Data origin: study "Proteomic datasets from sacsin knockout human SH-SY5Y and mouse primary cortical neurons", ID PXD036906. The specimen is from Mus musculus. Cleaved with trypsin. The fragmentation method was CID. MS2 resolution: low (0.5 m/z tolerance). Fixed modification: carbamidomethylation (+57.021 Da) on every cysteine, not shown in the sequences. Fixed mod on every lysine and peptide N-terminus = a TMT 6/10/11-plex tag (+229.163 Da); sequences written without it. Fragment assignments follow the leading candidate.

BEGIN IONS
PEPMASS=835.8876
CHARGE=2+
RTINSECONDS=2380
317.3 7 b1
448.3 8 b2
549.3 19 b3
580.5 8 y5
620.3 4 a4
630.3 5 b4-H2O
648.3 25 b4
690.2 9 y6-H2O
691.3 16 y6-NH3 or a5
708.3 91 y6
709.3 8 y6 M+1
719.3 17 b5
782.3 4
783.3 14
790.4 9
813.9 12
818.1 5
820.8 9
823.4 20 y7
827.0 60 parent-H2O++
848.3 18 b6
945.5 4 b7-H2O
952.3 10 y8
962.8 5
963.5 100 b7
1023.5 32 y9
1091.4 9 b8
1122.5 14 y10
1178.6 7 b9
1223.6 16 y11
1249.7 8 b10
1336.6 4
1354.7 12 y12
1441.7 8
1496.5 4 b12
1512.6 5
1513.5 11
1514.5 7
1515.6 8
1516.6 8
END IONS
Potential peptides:
- SMTVAEDQSASCR (0.99)
Error: +0.2 ppm
Share of listed intensity explained: 83%
Bond coverage: 11 of 12
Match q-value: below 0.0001
Observed mass: 1669.761 Da
Stretches of unproven order: S11-C12